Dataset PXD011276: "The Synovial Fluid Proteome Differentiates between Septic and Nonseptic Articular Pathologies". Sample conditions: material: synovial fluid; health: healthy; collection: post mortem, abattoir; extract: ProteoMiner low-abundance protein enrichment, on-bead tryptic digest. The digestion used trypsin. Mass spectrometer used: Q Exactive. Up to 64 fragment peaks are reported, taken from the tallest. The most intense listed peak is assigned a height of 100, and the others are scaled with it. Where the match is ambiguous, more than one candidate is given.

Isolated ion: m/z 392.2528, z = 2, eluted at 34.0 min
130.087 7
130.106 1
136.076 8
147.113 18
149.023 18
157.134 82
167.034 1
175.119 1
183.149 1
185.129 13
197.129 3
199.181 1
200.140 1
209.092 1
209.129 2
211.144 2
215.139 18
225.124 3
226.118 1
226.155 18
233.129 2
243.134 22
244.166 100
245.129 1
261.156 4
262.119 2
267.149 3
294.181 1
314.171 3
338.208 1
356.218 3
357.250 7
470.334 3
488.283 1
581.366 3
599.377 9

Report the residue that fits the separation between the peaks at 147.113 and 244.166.
Observed 97.053, residue mass 97.053, matched to proline (P).

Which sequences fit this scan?
ALELLPK (confidence 99%)

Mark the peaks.
130.087 -> y1-NH3+, 147.113 -> y1+, 157.134 -> a2+, 183.149 -> int. LP-CO, 185.129 -> b2+, 211.144 -> int. LP, 215.139 -> int. LE-CO, 225.124 -> int. LE-H2O, 226.155 -> y2-H2O+, 243.134 -> int. LE, 244.166 -> y2+, 314.171 -> b3+, 338.208 -> int. LEL-H2O, 356.218 -> int. LEL, 357.250 -> y3+, 470.334 -> y4+, 581.366 -> y5-H2O+, 599.377 -> y5+

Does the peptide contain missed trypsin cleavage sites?
None.

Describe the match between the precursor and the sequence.
+1.1 ppm, based on a calculated m/z of 392.2524.

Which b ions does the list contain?
b2 and b3.

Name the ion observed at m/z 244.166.
m/z 244.166 is due to y2+, that is, the last 2 residues (PK), charge 1+.